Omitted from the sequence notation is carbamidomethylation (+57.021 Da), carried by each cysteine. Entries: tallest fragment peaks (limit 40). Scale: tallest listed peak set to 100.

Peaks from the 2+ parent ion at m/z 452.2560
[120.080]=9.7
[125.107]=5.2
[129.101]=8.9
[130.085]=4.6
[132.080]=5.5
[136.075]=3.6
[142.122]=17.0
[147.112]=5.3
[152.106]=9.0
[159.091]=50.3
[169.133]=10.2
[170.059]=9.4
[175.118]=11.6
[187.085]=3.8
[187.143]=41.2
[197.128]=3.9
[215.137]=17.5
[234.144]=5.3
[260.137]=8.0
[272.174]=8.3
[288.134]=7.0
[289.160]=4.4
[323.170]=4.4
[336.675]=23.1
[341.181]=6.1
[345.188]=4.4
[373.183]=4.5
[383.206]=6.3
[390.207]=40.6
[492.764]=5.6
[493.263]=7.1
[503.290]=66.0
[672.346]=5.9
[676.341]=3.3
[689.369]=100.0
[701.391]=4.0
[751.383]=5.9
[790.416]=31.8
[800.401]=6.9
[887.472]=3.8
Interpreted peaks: 689.37: y_5 | 503.29: y_4 | 159.09: Imm-W | 187.14: a_2 | 390.21: y_3 | 790.42: y_6 | 336.68: y_5-NH3^2 | 215.14: b_2 | 175.12: y_1 | 260.14: int TW-CO | 288.13: int TW | 383.21: b_3-H2O | 672.35: y_5-NH3 | 373.18: y_3-NH3 | 289.16: y_2 | 345.19: y_5^2 | 197.13: b_2-H2O
Ranking: {"LTWLTNR": "99%"}
Modified residues: none
Molecular formula: C41H66N12O11
Calculated monoisotopic mass: 902.4974 Da
Intensity explained: 74%
Bond coverage: 6 of 6
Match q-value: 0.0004
Protein: J domain-containing protein (dnj-25, A0A486WXP9)
Species: Caenorhabditis elegans
Neutral mass: 902.497 Da

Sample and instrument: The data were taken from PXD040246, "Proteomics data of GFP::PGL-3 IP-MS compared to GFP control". organism=Caenorhabditis elegans. The sample: material: embryos; treatment: heat stress (26 °C); extract: GFP-Trap immunoprecipitation. Cleavage enzyme: trypsin. Acquisition: HCD on Orbitrap Exploris 480.